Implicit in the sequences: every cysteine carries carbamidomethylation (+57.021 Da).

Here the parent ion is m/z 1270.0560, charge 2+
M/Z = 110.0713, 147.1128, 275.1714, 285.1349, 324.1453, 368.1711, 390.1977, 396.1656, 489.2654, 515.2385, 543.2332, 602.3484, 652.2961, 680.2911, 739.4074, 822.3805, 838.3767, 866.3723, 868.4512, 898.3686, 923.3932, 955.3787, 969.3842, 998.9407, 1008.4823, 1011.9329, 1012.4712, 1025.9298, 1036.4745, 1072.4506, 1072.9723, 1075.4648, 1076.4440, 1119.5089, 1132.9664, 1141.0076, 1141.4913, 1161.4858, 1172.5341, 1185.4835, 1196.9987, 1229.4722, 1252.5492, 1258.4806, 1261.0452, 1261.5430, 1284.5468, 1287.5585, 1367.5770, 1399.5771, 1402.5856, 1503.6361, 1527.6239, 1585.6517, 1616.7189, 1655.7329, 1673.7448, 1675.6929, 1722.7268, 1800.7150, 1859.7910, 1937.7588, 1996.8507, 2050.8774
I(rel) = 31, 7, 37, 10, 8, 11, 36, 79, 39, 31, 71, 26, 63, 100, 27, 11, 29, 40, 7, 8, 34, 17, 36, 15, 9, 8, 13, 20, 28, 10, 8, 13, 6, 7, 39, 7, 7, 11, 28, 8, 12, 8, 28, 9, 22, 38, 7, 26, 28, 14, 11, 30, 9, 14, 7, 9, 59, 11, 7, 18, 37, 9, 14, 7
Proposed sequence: (-17.03)-QFHFHWGITDDCGSEHLVDGAK (secure, 99%)
Modified residues: cyclisation to pyroglutamate on the N-terminus
Formula: C113H155N31O35S
Precursor error: -1.9 ppm
Share of listed intensity explained: 84%
Bond coverage: 18 of 21
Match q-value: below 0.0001
Fragment annotation: 147.11: y1, 275.17: y3, 390.20: y4, 489.27: y5, 602.35: y6, 739.41: y7, 868.45: y8, 1172.53: y11, 1287.56: y12, 1402.59: y13, 1503.64: y14, 1616.72: y15, 1673.74: y16, 998.94: y18^2, 1141.01: y20^2, 396.17: b3, 543.23: b4, 680.29: b5, 866.37: b6, 923.39: b7, 1036.47: b8, 1252.55: b10, 1367.58: b11, 1800.72: b15, 1937.76: b16, 969.38: b16^2, 1025.93: b17^2, 1075.46: b18^2, 1132.97: b19^2, 1161.49: b20^2, 1197.00: b21^2, 1655.73: y16-H2O, 1119.51: b9-H2O, 368.17: a3, 515.24: a4, 652.30: a5, 838.38: a6, 1008.48: a8, 1261.05: precursor-H2O^2, 1261.54: precursor-NH3^2, 285.13: int. FH, 324.15: int. HW, 110.07: Imm-H

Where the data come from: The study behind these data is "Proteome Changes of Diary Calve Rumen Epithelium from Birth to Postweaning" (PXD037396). The specimen is from Bos taurus. Conditions of this sample: strain: Holstein; material: rumen epithelium. Peptides were generated by digestion with trypsin. Data were collected with HCD fragmentation on Q Exactive HF.